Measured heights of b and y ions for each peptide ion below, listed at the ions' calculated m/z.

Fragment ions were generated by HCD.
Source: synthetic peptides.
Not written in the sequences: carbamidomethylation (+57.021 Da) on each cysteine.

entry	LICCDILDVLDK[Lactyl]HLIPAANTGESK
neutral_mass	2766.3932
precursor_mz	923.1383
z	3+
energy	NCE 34
147.113(32) <y1+>
227.175(131) <b2+>
234.145(108) <y2+>
363.187(13) <y3+>
420.209(60) <y4+>
437.717(14) <y9++>
521.257(80) <y5+>
619.330(22) <y12++>
635.299(76) <y6+>
706.337(86) <y7+>
719.388(36) <y13++>
776.902(15) <y14++>
777.374(29) <y8+>
833.444(29) <y15++>
834.410(29) <b13++>
874.427(999) <y9+>
882.978(52) <y16++>
890.952(20) <b14++>
940.492(54) <y17++>
987.511(224) <y10+>
997.034(95) <y18++>
1053.576(35) <y19++>
1100.595(125) <y11+>
1111.089(47) <y20++>
1237.654(129) <y12+>
1437.770(43) <y13+>
1552.797(41) <y14+>
1665.881(31) <y15+>
1667.813(36) <b13+>
1764.949(16) <y16+>
1780.897(39) <b14+>
1879.976(18) <y17+>
$$$$

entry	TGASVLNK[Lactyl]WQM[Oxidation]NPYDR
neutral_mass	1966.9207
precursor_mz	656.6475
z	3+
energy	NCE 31
159.076(497) <b2+>
175.119(999) <y1+>
230.114(244) <b3+>
275.635(58) <y4++>
290.146(123) <y2+>
317.146(199) <b4+>
422.232(76) <b8++>
453.209(76) <y3+>
529.298(125) <b6+>
550.262(336) <y4+>
579.301(11) <b10++>
663.301(50) <y9++>
664.305(220) <y5+>
758.367(20) <b13++>
811.340(281) <y6+>
843.457(180) <b8+>
939.399(118) <y7+>
1125.478(107) <y8+>
1157.595(31) <b10+>
$$$$

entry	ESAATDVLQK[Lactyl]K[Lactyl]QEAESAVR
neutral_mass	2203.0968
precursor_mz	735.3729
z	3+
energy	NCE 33
175.119(806) <y1+>
217.082(200) <b2+>
274.187(179) <y2+>
288.119(195) <b3+>
432.257(312) <y4+>
561.299(321) <y5+>
575.231(112) <b6+>
632.336(409) <y6+>
674.299(97) <b7+>
761.379(786) <y7+>
889.437(999) <y8+>
1089.553(633) <y9+>
1289.670(317) <y10+>
$$$$

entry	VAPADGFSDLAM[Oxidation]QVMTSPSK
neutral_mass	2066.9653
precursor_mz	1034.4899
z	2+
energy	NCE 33
147.113(357) <y1+>
171.113(244) <b2+>
234.145(195) <y2+>
331.198(999) <y3+>
418.230(526) <y4+>
519.277(691) <y5+>
650.318(674) <y6+>
749.386(299) <y7+>
949.437(189) <y18++>
973.463(130) <b10+>
1024.480(202) <y9+>
1095.517(326) <y10+>
1208.601(213) <y11+>
1410.660(501) <y13+>
$$$$

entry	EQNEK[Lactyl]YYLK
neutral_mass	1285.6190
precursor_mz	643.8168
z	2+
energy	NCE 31
147.113(999) <y1+>
258.108(254) <b2+>
260.197(524) <y2+>
372.151(68) <b3+>
393.723(15) <y5++>
423.260(577) <y3+>
458.245(27) <y6++>
586.324(567) <y4+>
701.310(19) <b5+>
786.440(482) <y5+>
915.482(170) <y6+>
1027.437(9) <b7+>
1029.525(524) <y7+>
1157.584(1) <y8+>
$$$$

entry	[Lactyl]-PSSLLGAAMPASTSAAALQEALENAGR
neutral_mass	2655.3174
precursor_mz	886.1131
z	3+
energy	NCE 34
170.081(521) <b1+>
175.119(523) <y1+>
232.140(150) <y2+>
257.113(111) <b2+>
303.178(163) <y3+>
344.145(999) <b3+>
417.220(443) <y4+>
457.229(828) <b4+>
546.263(431) <y5+>
570.313(589) <b5+>
627.335(730) <b6+>
659.347(445) <y6+>
698.372(436) <b7+>
730.384(514) <y7+>
769.409(120) <b8+>
859.427(578) <y8+>
878.945(101) <y18++>
987.485(845) <y9+>
1100.555(820) <y23++>
1100.569(820) <y10+>
1171.607(903) <y11+>
1242.644(777) <y12+>
1313.681(411) <y13+>
1400.713(500) <y14+>
1501.760(337) <y15+>
1588.792(446) <y16+>
1659.830(103) <y17+>
1756.882(588) <y18+>
$$$$